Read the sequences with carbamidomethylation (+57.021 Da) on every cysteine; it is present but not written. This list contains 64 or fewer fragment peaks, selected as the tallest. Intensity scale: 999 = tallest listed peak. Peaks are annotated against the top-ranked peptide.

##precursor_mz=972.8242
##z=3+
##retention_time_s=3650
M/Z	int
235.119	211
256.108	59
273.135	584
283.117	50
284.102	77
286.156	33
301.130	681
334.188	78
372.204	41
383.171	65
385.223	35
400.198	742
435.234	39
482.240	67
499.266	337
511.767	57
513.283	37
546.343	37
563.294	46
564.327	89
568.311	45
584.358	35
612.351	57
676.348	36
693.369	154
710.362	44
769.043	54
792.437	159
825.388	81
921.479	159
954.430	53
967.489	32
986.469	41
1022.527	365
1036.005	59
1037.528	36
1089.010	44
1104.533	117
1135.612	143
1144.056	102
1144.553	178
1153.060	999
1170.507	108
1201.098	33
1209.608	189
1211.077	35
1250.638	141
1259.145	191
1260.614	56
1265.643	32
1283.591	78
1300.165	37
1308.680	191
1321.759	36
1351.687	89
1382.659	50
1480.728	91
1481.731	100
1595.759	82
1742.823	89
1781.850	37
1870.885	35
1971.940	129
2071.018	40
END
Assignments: 235.119 (int(PH)), 273.135 (a2), 283.117 (b2-H2O), 284.102 (b2-NH3), 286.156 (int(WV)), 301.130 (b2), 334.188 (int(PHV)), 372.204 (a3), 383.171 (b3-NH3), 385.223 (int(WVV)), 400.198 (b3), 435.234 (int(PHVT)), 482.240 (b4-NH3), 499.266 (b4), 511.767 (y8(2+)), 563.294 (int(PHVTQ)), 564.327 (y4), 568.311 (y9(2+)), 584.358 (a5), 612.351 (b5), 676.348 (y11(2+)), 693.369 (y5), 710.362 (b12-NH3(2+)), 792.437 (y6), 921.479 (y7), 986.469 (y16(2+)), 1022.527 (y8), 1036.005 (y17(2+)), 1104.533 (y18(2+)), 1135.612 (y9), 1144.056 (y19-H2O(2+)), 1144.553 (y19-NH3(2+)), 1153.060 (y19(2+)), 1201.098 (y20-NH3(2+)), 1209.608 (y20(2+)), 1250.638 (y10), 1259.145 (y21(2+)), 1300.165 (y22-NH3(2+)), 1308.680 (y22(2+)), 1351.687 (y11), 1480.728 (y12), 1481.731 (y12 M+1), 1595.759 (y13), 1742.823 (y14), 1781.850 (b15), 1870.885 (y15), 1971.940 (y16)
ID: NWVVIPHVTQFDETDITEVENFRK
Conf.: 99%
Modified residues: none
Elemental formula: C132H198N34O41
Monoisotopic mass: 2915.4454 Da
Precursor error: +1.8 ppm
Bonds covered: 19 of 23
Species: Photorhabdus laumondii
Precursor neutral mass: 2915.451 Da

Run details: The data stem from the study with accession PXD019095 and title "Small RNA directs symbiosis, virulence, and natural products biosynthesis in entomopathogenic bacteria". Biological source: Photorhabdus laumondii. Cell pellets lysed in deoxycholate buffer, reduced with TCEP, alkylated with chloroacetamide, trypsin digested, desalted on C18 spin columns; nanoLC C18 30 min gradient on Q Exactive Plus, label-free quantification. The digesting enzyme was trypsin.